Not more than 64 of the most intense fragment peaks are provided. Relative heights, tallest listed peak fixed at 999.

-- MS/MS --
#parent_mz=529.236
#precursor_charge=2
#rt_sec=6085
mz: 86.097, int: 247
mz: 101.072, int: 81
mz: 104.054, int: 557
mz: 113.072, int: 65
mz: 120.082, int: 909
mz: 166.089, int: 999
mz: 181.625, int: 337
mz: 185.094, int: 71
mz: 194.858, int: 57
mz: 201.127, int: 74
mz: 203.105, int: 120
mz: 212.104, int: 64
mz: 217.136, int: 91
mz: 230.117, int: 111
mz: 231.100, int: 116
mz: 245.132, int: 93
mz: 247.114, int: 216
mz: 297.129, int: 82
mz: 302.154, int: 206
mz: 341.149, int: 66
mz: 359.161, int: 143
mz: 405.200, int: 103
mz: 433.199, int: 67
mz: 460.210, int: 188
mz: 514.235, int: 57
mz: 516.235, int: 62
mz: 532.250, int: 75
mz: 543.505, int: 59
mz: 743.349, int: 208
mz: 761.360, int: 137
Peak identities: 166.09 = y1 +F | 297.13 = y2 +M | 231.10 = b2 +TE | 359.16 = b3 +Q | 460.21 = b4 +T | 761.36 = b7 +PFG | 341.15 = b3-18 | 743.35 = b7-18 | 203.11 = a2 | 212.10 = int QT-18 | 217.14 = int PF-28 | 230.12 = int QT | 245.13 = int PF | 302.15 = int PFG | 433.20 = int PFGM | 101.07 = imm(Q) | 104.05 = imm(M) | 120.08 = imm(F)
Peptide: TEQTPFGMF, probability 99%
PTMs: none; Molecular formula: C48H68N10O15S; Calculated mass: 1056.4586 Da; Explained intensity: 75%; Backbone bonds with an ion: 5 of 8; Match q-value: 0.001; Measured neutral mass: 1056.457 Da; Termini: one end was not made by the enzyme; Order taken from the database: T1-E2, P5-G7

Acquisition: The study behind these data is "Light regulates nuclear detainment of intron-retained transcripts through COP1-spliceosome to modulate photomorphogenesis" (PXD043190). The sample was prepared from Arabidopsis thaliana. The proteins had been digested by trypsin. For these measurements the instrument was Orbitrap Fusion and fragmentation was done by HCD.